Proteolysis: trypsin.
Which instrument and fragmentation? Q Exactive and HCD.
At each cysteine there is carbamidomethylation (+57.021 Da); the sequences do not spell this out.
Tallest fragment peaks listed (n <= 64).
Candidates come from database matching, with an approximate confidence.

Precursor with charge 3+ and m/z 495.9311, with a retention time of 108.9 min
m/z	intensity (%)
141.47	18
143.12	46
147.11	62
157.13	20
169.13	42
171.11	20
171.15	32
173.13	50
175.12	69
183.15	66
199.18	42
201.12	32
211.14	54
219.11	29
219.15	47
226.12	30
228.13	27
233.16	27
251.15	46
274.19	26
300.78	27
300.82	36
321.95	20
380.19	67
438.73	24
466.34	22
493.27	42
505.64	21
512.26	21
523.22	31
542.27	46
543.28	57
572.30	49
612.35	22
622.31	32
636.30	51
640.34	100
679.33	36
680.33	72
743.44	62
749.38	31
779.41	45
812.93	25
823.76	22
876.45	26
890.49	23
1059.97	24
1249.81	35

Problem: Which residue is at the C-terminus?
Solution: Residue: lysine (K).

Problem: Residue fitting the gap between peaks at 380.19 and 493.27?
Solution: Gap of 113.08 observed, consistent with residue mass 113.08 for leucine or isoleucine (L/I).

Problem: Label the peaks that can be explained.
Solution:
| m/z | ion |
|---|---|
| 147.11 | y1+ |
| 523.22 | y4+ |
| 636.30 | y5+ |
| 749.38 | y6+ |
| 251.15 | b2+ |
| 380.19 | b3+ |
| 493.27 | b4+ |
| 640.34 | b5+ |
| 572.30 | y5-CH4SO+ |
| 612.35 | a5+ |

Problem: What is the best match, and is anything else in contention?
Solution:
- IHELFPLLNM[Oxidation]DK [99%]

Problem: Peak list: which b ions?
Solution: b2, b3, b4 and b5.

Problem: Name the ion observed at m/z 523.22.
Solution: Peak m/z 523.22 -> y4+: the last 4 residues (NMDK), charge 1+.

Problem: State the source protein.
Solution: Dimethylglycine dehydrogenase, mitochondrial (Dmgdh, Q63342), residues 162 to 173.

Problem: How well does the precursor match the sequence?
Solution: A theoretical m/z of 495.9305 puts the error at +1.2 ppm.